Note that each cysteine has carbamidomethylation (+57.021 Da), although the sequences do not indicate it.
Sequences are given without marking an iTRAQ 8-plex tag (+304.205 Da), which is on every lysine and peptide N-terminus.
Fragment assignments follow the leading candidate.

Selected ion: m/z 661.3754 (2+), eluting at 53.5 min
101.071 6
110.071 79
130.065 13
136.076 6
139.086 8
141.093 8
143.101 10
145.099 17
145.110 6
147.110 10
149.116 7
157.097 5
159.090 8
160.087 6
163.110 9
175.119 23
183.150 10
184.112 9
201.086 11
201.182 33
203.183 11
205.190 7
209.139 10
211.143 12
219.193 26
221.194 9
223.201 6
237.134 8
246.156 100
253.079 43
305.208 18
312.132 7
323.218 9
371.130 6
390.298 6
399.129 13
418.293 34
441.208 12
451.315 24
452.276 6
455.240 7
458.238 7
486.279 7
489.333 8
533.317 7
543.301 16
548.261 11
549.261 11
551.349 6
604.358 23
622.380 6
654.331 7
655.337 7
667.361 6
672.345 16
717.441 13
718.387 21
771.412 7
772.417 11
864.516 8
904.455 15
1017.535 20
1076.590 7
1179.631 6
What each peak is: 175.119: y1 +R, 246.156: y2 +A, 458.238: y4 +PD, 718.387: y6 +LF, 904.455: y8 +AD, 418.293: b1 +L, 489.333: b2 +A, 604.358: b3 +D, 717.441: b4 +L, 864.516: b5 +F, 1076.590: b7 +PD, 441.208: y4-NH3, 390.298: a1
Top hit: LADLFPDAR, probability 0.99
PTMs: only the fixed ones
Calculated mass: 1320.7345 Da
Order taken from the database: P6-D7

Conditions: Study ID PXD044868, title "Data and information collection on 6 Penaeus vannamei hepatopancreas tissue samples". Sample species: Penaeus vannamei. Experimental condition: material: hepatopancreas; treatment: white spot syndrome virus infection; time: 12 h post infection. Peptides were generated by digestion with trypsin. Measurements were performed with Q Exactive HF as the instrument.